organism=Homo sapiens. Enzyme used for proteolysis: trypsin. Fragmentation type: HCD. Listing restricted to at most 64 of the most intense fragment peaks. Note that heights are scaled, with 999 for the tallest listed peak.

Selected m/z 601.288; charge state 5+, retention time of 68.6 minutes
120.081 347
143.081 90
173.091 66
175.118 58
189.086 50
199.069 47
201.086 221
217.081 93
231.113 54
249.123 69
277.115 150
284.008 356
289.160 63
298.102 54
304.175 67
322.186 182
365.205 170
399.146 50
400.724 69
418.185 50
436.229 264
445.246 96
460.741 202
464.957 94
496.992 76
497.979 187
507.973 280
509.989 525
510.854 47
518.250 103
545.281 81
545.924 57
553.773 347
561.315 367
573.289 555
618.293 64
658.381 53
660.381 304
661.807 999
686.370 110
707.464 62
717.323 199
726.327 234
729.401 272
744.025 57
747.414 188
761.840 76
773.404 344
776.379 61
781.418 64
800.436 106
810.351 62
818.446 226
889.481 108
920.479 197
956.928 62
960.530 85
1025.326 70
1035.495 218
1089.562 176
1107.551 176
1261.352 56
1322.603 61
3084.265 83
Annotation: 175.118 = y1 | 289.160 = y2 | 436.229 = y3 | 573.289 = y4 | 686.370 = y5 | 773.404 = y6 | 920.479 = y7 | 460.741 = y7(2+) | 1035.495 = y8 | 518.250 = y8(2+) | 553.773 = y9(2+) | 618.293 = y10(2+) | 1322.603 = y11 | 661.807 = y11(2+) | 726.327 = y12(2+) | 761.840 = y13(2+) | 956.928 = y16(2+) | 322.186 = b3 | 561.315 = b6 | 660.381 = b7 | 747.414 = b8 | 818.446 = b9 | 889.481 = b10 | 445.246 = b10(2+) | 960.530 = b11 | 1089.562 = b12 | 545.281 = b12(2+) | 717.323 = y12-H2O(2+) | 810.351 = y14-NH3(2+) | 304.175 = b3-H2O | 729.401 = b8-H2O | 365.205 = b8-H2O(2+) | 800.436 = b9-H2O | 400.724 = b9-H2O(2+) | 143.081 = internal AA | 173.091 = internal AE-CO | 189.086 = internal ES-CO | 199.069 = internal ES-H2O | 201.086 = internal AE | 217.081 = internal ES | 249.123 = internal EF-CO | 277.115 = internal EF | 120.081 = imm(F)
Possible peptides:
1. ALHPAAVSAAAEFENAESEADFSIHFNR isolated at M+1 (0.90)
Calculated monoisotopic mass: 3000.4002 Da
Bonds covered: 21 of 27
Observed mass: 3001.404 Da (M+1 peak)
Order not fixed by the main ion series: A1-H3, P4-A6, F13-N15